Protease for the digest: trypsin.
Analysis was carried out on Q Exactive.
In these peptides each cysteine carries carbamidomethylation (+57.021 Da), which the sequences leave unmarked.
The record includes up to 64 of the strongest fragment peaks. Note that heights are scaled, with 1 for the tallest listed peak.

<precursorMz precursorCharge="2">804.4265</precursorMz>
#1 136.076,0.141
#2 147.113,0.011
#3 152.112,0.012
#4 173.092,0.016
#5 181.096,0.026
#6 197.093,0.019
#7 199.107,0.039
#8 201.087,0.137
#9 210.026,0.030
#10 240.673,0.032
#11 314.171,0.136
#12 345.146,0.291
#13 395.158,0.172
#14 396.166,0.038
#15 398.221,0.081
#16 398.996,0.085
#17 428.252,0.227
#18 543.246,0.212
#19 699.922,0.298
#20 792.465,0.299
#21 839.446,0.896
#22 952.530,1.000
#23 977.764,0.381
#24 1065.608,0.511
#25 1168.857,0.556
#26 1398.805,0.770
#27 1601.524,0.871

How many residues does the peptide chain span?
13 residues.

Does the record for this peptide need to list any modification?
No.

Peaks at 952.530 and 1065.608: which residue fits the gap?
Between the peaks lies a gap of 113.078, matching leucine or isoleucine (L/I), for which the residue mass is 113.084.

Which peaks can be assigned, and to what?
345.146 = y2 +YY, 543.246 = y4 +PT, 201.087 = b2 +AE, 314.171 = b3 +L, 839.446 = b7, 952.530 = b8 +I, 1065.608 = b9 +L, 173.092 = a2, 181.096 = int PT-H2O, 199.107 = int PT, 398.221 = int FHI, 136.076 = imm. Y

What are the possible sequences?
{"AELIQFHILPTYY": "confident"}